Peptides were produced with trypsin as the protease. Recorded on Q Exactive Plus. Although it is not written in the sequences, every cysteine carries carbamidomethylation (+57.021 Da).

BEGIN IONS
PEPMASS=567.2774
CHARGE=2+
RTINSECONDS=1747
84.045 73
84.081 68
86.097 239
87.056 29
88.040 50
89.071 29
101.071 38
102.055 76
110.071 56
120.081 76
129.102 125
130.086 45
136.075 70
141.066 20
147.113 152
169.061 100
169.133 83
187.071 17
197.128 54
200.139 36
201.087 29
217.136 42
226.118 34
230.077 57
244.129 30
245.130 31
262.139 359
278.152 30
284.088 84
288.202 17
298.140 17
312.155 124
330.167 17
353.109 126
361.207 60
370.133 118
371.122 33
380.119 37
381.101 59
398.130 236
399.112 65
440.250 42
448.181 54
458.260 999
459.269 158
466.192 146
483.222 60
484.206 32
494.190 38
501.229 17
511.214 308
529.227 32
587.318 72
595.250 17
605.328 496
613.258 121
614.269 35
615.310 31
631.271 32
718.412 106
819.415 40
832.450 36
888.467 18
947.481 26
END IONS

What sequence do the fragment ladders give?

Precursor m/z = 567.2774, charge = 2+, neutral mass = 1132.540 Da.

In the y series, reading runs from the C-terminus and begins at water plus a proton (19.018):
y1 147.113: +128.095 = K
y2 262.139: +115.026 = D
y3 361.207: +99.068 = V
y4 458.260: +97.053 = P
y5 605.328: +147.068 = F
y6 718.412: +113.084 = L/I
y7 832.450: +114.038 = N
y8 947.481: +115.031 = D
Between the last y ion and the whole peptide (MH+): 186.07 = possibly W, or A + D, or E + G

Beginning at a proton (1.007), read the b ions from the N-terminus:
b 187.071: +186.064 = possibly W, or A + D, or E + G
b 529.227: +342.156 = a stretch of undetermined residues

These singly charged ions give only part of the sequence: <186.064>DNLFPVDK. Each L may be isoleucine.

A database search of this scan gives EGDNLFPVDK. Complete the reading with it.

- EG: calculated 186.064, observed 186.064
The whole peptide comes to 1132.540 Da, against 1132.540 measured.

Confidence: 0.99
Fragment annotation: 84.045 [E-H2O immonium], 84.081 [K-NH3 immonium], 86.097 [L/I immonium], 87.056 [N immonium], 88.040 [D immonium], 102.055 [a(1)], 120.081 [F immonium], 129.102 [y(1)-H2O], 130.086 [y(1)-NH3], 147.113 [y(1)], 169.061 [b(2)-H2O], 169.133 [PV-CO internal], 187.071 [b(2)], 197.128 [PV internal], 230.077 [DN internal], 244.129 [y(2)-H2O], 245.130 [FP internal], 262.139 [y(2)], 284.088 [b(3)-H2O], 312.155 [PVD internal], 361.207 [y(3)], 398.130 [b(4)-H2O], 399.112 [b(4)-NH3], 440.250 [y(4)-H2O], 458.260 [y(4)], 501.229 [a(5)], 511.214 [b(5)-H2O], 529.227 [b(5)], 587.318 [y(5)-H2O], 605.328 [y(5)], 718.412 [y(6)], 832.450 [y(7)], 947.481 [y(8)]